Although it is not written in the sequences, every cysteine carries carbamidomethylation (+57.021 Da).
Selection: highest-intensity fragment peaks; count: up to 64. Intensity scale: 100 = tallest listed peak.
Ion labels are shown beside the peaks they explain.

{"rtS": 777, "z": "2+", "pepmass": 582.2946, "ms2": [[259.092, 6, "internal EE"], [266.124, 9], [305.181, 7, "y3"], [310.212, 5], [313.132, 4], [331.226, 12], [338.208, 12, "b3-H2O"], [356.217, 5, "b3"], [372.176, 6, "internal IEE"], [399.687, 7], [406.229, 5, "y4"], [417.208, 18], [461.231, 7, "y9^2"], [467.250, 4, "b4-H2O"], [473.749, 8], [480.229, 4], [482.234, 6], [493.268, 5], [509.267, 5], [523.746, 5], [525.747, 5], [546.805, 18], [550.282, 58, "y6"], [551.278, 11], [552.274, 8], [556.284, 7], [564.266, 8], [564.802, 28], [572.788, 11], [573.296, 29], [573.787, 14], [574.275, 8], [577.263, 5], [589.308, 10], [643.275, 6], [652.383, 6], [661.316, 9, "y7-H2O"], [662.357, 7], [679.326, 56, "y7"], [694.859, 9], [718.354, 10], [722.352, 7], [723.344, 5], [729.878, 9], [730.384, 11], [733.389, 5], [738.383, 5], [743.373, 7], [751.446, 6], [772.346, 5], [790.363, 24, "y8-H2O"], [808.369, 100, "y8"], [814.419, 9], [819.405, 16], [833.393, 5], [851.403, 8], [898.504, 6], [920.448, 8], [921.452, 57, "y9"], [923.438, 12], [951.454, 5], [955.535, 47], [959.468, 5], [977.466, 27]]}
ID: ELIEEGSTSAK (secure)
Mods: none; Molecular formula: C48H82N12O21; Precursor error: +2.5 ppm; Source protein: CBS/transporter associated domain protein (MXAN_4795, Q1D316); Residues: 26-36; Organism: Myxococcus xanthus; Residues whose order the peaks leave open: E1-L2, G6-S7, S9-K11

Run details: The sample under study is from Myxococcus xanthus DK 1622. Sample details: strain: DK1622 background; material: cells. For digestion, trypsin was used. Note that the data were acquired on Orbitrap Exploris 480 with HCD fragmentation.